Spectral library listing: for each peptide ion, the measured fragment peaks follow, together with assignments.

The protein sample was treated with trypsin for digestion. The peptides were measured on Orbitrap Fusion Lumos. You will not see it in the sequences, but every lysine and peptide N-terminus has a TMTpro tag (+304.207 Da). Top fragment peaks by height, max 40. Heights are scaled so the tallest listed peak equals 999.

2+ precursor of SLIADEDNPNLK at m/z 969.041
226.822 882
230.170 224
305.215 139 intact tag
388.289 79
392.247 489 b1
451.321 652 y1
477.335 90 a2
487.320 104 b2-H2O
505.332 588 b2
564.406 275 y2
590.421 138 a3
618.416 630 b3
678.448 68 y3
689.452 262 b4
734.424 64
745.400 81
775.501 999 y4
804.478 500 b5
872.512 94 y5-NH3
889.545 407 y5
933.523 129 b6
960.038 171 precursor-H2O²⁺
960.533 300 precursor-NH3²⁺
1004.572 105 y6
1048.548 476 b7
1133.605 175 y7
1162.592 585 b8
1248.647 189 y8
1319.685 199 y9
1373.691 105 b10
1432.763 84 y10
1486.771 113 b11
1632.879 90
1707.925 76
1764.935 165
1775.957 183
1777.941 137
1779.958 68
1781.690 62
1781.969 584
Posterior probability: 0.99

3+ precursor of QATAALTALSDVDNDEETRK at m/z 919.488
226.825 617
230.169 119
305.214 87 intact tag
354.737 104 y3²⁺
374.218 97
433.272 290 b1
451.319 85 y1
472.280 148
481.282 78
483.780 188 y5²⁺
504.310 198 b2
507.798 140
598.316 315 y7²⁺
605.356 104 b3
676.393 222 b4
705.356 227 y9²⁺
747.429 334 b5
806.391 90 y11²⁺
860.514 163 b6
913.817 152 precursor-NH3³⁺
949.480 107
961.564 86 b7
1014.587 101 b8-H2O
1127.576 122
1154.068 83
1162.585 77 y19²⁺
1163.092 167 y19²⁺ 13C
1195.625 101 y7
1292.664 161
1298.669 284
1301.164 277
1301.670 999
1310.640 110 y8
1409.717 90 y9
1525.745 86
1611.777 164 y11
1612.784 185 y11 13C
1724.855 73 y12
1896.947 105 y14
2082.050 74
Posterior probability: 0.99

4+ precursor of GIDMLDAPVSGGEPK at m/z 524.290
169.133 219 int PV-CO
187.071 57 int DA
197.128 78 int PV
226.822 358
229.118 79 int ID
264.152 46
266.149 72 int PVS-H2O
274.690 641 y2²⁺
276.152 152
284.124 52 int DAP
284.160 86 int PVS
290.167 92
305.214 57 intact tag
331.124 56 int SGGE
331.234 336
341.181 33 int PVSG
352.192 60
360.158 38 int IDM
362.237 88 b1
388.288 42
393.254 37
406.297 632
417.739 75
431.267 33
447.325 48 a2
451.320 544 y1
475.320 143 b2
499.250 45
527.248 89 int PVSGGE
537.809 59 y8²⁺
548.373 828 y2
590.346 999 b3
693.392 52 a4
721.387 618 b4
734.438 33 y4
791.461 61 y5
834.474 50 b5
878.490 150 y6
949.499 239 b6
1020.534 222 b7
Posterior probability: 0.99